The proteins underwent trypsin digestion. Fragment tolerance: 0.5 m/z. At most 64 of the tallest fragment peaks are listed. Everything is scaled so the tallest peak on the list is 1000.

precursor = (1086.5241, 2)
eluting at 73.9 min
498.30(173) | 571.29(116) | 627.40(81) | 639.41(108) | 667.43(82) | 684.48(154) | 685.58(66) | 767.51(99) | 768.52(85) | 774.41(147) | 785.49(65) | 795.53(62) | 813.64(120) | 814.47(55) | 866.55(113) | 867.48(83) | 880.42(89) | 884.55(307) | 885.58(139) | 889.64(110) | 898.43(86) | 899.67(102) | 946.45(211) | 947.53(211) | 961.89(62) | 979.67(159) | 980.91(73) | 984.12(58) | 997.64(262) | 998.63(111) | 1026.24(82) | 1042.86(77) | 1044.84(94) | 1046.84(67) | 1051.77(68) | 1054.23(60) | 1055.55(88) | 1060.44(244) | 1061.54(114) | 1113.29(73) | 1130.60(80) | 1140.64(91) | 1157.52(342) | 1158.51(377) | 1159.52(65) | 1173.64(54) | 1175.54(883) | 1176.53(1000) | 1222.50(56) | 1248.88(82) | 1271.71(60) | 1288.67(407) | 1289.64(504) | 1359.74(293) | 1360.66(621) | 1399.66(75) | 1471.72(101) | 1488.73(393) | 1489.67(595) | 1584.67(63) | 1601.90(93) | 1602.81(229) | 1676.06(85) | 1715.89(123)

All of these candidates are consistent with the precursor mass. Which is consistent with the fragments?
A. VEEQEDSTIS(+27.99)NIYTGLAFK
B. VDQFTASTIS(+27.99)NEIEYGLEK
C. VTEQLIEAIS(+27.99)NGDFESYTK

Chosen: C (VTEQLIEAIS(+27.99)NGDFESYTK).

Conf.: 0.90
Marked peaks:
498.30 → y4
571.29 → b5
627.40 → y5
667.43 → b6-NH3
684.48 → b6
685.58 → b6 isotope
774.41 → y6
785.49 → a7
795.53 → b7-H2O
813.64 → b7
814.47 → b7 isotope
866.55 → b8-H2O
884.55 → b8
885.58 → b8 isotope
889.64 → y7
946.45 → y8
979.67 → b9-H2O
997.64 → b9
998.63 → b9 isotope
1060.44 → y9
1061.54 → y9 isotope
1158.51 → y10-NH3
1159.52 → y10-NH3 isotope
1175.54 → y10
1271.71 → y11-NH3
1288.67 → y11
1359.74 → y12
1471.72 → y13-NH3
1488.73 → y13
1584.67 → y14-NH3
1601.90 → y14